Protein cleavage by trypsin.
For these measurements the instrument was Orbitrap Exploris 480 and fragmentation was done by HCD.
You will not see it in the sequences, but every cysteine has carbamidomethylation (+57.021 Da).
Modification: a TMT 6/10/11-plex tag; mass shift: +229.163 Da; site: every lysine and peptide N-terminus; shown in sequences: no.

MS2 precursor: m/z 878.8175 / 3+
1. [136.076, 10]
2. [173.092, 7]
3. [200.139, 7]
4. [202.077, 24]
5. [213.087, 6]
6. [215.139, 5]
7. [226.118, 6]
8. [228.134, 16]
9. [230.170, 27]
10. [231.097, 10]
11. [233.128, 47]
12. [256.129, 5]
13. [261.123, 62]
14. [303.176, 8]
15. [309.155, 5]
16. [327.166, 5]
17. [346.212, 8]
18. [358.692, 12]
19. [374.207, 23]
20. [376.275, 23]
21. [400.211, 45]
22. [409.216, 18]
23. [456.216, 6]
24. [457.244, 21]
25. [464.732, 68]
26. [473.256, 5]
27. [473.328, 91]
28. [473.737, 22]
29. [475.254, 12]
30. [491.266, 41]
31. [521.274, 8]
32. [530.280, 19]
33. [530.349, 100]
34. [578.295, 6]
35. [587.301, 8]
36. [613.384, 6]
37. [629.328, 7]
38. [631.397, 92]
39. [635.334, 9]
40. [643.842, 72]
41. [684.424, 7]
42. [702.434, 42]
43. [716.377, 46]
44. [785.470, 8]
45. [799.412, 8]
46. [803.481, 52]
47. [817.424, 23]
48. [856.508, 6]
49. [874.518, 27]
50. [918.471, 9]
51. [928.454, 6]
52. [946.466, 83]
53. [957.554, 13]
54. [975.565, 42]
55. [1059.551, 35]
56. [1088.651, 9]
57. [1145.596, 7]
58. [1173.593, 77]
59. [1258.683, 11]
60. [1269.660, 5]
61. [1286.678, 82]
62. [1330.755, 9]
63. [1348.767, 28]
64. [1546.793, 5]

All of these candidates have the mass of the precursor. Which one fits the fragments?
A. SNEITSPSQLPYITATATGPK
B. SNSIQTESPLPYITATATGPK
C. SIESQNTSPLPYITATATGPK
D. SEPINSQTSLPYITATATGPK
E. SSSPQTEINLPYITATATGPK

Best fit: E
Tally of matched b and y ions: 13 for A, 13 for B, 13 for C, 13 for D and 18 for E.

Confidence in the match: 0.99
What each peak is: 376.275 (y1), 473.328 (y2), 530.349 (y3), 631.397 (y4), 702.434 (y5), 803.481 (y6), 874.518 (y7), 975.565 (y8), 1088.651 (y9), 1348.767 (y11), 491.266 (b3), 716.377 (b5), 817.424 (b6), 946.466 (b7), 1059.551 (b8), 1173.593 (b9), 1286.678 (b10), 1546.793 (b12), 613.384 (y4-H2O), 684.424 (y5-H2O), 785.470 (y6-H2O), 856.508 (y7-H2O), 957.554 (y8-H2O), 1330.755 (y11-H2O), 473.256 (b3-H2O), 799.412 (b6-H2O), 928.454 (b7-H2O), 1269.660 (b10-NH3), 918.471 (a7), 1145.596 (a9), 1258.683 (a10), 173.092 (internal-TA), 200.139 (internal-IN-CO), 213.087 (internal-TE-H2O), 215.139 (internal-IT), 226.118 (internal-PQ), 228.134 (internal-IN), 231.097 (internal-TE), 233.128 (internal-PY-CO), 256.129 (internal-TGP), 261.123 (internal-PY), 309.155 (internal-PQT-H2O), 327.166 (internal-PQT), 374.207 (internal-LPY), 475.254 (internal-PYIT), 136.076 (imm(Y)), 230.170 (tag ion)